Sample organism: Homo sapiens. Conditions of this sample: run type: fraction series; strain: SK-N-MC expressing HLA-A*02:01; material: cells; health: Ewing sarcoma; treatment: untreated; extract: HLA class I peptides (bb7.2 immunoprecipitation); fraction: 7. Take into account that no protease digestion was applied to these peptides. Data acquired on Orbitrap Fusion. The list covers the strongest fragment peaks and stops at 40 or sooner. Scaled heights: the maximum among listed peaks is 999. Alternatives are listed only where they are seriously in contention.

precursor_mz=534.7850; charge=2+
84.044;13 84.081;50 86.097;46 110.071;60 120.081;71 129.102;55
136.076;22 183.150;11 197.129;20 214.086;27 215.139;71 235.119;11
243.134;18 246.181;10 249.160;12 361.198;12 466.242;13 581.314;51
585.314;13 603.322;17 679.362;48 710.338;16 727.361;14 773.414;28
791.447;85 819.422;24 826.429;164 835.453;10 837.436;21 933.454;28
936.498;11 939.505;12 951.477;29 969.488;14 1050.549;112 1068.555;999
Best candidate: ELFGRPHNV
Match confidence: 99%
Could also be: nothing close
Modified residues: none; Formula: C48H73N15O13; Calculated mass: 1067.5512 Da; Precursor mass error: +3.9 ppm; Bonds covered: 6 of 8; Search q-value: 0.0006; Protein: N(6)-adenosine-methyltransferase catalytic subunit METTL3 (METTL3, Q86U44); Position in protein: 532-540; Species: Homo sapiens; Measured neutral mass: 1067.555 Da; Order not fixed by the main ion series: G4-R5, P6-H7
Fragment ions: 84.04 is immonium E-H2O, 86.10 is immonium L/I, 110.07 is immonium H, 120.08 is immonium F, 215.14 is a2, 243.13 is b2, 361.20 is FGR internal, 466.24 is y4, 585.31 is b5-H2O, 603.32 is b5, 679.36 is y6, 819.42 is b7-H2O, 826.43 is y7, 837.44 is b7, 933.45 is b8-H2O, 939.51 is y8, 951.48 is b8, 1068.56 is prec